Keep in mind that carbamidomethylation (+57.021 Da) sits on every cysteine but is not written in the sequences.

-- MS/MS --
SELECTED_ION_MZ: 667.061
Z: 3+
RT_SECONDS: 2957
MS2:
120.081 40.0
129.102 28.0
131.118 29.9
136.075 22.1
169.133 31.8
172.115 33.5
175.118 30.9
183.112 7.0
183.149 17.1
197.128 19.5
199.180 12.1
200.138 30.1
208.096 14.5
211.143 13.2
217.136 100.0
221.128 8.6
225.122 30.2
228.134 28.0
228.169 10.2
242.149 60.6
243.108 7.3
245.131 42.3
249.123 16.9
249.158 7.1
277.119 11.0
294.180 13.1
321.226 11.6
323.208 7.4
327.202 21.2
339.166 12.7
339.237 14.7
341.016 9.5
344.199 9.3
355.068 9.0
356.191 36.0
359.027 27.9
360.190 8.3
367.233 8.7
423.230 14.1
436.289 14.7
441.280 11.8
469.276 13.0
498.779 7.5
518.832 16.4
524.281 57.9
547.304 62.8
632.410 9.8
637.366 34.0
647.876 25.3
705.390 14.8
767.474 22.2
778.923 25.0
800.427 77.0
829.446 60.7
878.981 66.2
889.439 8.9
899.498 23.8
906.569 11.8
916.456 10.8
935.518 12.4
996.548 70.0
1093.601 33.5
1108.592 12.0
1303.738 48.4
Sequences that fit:
- LQNIVKPLPPVYLTFTR	near certain
Mods: none | Formula: C96H155N23O23 | Calculated monoisotopic mass: 1998.1666 Da | Protein match: Interleukin-13 receptor subunit alpha-2 (IL13RA2, Q14627)
Annotation:
imm(F) 120.081
imm(Y) 136.075
PV-CO internal 169.133
y1+ 175.118
PL-CO internal 183.149
PV internal 197.128
NI-CO internal 200.138
PL internal 211.143
TF-CO internal 221.128
b2-NH3+ 225.122
NI internal 228.134
VK internal 228.169
b2+ 242.149
QN internal 243.108
TF internal 249.123
PPV internal 294.180
NIV internal 327.202
b3-NH3+ 339.166
KPL internal 339.237
b3+ 356.191
PVY internal 360.190
y3+ 423.230
KPLP internal 436.289
a4+ 441.280
b4+ 469.276
y8++ 498.779
y4+ 524.281
y9++ 547.304
y5+ 637.366
y6+ 800.427
y7+ 899.498
b8+ 906.569
y8+ 996.548
y9+ 1093.601
y11+ 1303.738

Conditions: The sample was sourced from Homo sapiens. Note that fragmentation was by HCD.